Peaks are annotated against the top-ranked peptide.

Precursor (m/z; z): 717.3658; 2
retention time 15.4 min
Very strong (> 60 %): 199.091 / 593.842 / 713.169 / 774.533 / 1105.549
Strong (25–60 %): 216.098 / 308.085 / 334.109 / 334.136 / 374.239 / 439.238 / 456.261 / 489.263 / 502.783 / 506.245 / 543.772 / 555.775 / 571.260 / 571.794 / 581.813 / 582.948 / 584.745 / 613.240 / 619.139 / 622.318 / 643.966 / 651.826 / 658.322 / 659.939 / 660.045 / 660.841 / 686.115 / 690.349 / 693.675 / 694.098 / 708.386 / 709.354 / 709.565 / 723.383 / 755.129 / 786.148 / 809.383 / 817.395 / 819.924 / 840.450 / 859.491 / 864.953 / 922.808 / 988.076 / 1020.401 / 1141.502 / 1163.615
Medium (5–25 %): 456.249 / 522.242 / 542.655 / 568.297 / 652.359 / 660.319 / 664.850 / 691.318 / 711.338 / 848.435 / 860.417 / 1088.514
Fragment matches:
* 216.098 = b2+
* 374.239 = y3+
* 489.263 = y4+
* 651.826 = y13-NH3++
* 660.319 = y6+
* 1088.514 = y11-NH3+
* 1105.549 = y11+
Suggested sequence: NTLSTASVNGDLKN, 90%
Protein: Sodium-dependent neutral amino acid transporter B(0)AT1 (Slc6a19, Q9D687)
Taxon: Mus musculus
Observed mass: 1432.717 Da
Residues the ladder does not order: N1-T2, S4-V8, N9-G10, L12-N14

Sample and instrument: Source organism: Mus musculus. Recorded for this sample: material: kidney; extract: endogenous peptide extract. Protease digestion: not performed. Spectra from timsTOF HT.